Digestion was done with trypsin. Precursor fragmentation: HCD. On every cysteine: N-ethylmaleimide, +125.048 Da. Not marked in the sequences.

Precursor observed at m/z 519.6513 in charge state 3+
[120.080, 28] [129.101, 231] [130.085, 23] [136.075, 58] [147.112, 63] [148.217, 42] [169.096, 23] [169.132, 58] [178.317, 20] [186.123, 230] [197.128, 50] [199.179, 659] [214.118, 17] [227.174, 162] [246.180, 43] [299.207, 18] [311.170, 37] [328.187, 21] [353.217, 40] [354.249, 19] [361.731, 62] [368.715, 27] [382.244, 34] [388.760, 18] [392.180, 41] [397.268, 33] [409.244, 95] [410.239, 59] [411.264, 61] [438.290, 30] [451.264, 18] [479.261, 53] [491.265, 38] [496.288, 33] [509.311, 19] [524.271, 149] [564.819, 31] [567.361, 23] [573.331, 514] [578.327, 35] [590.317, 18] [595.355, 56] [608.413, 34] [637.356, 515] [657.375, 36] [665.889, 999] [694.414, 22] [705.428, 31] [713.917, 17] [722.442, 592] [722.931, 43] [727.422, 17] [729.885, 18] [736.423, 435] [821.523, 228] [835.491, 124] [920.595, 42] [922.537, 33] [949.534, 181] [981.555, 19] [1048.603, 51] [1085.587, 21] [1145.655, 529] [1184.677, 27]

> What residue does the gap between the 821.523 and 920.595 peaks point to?
Peak-to-peak difference 99.072; matches valine (V), residue mass 99.068.

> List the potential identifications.
LIGKPVNVVIDYVK (0.99)

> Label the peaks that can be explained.
y_1 +K (147.112), y_2 +V (246.180), y_3 +Y (409.244), y_4 +D (524.271), y_5 +I (637.356), y_6 +V (736.423), y_6²⁺ (368.715), y_7 +V (835.491), y_8 +N (949.534), y_9 +V (1048.603), y_10 +P (1145.655), y_10²⁺ (573.331), y_12²⁺ +GK (665.889), b_2 +LI (227.174), b_6 (608.413), b_7²⁺ +N (361.731), b_8 +V (821.523), b_8²⁺ (411.264), b_9 +V (920.595), y_1-H2O (129.101), y_1-NH3 (130.085), y_10-NH3²⁺ (564.819), y_12-NH3²⁺ (657.375), y_13-NH3²⁺ (713.917), b_7-NH3 (705.428), b_7-NH3²⁺ (353.217), a_2 (199.179), int. PV-CO (169.132), int. GK (186.123), int. PV (197.128), int. VN (214.118), int. IGK (299.207), int. PVN (311.170), int. VID (328.187), int. GKPV (382.244), int. IDY (392.180), int. PVNV (410.239), int. PVNVV (509.311), imm. Y (136.075)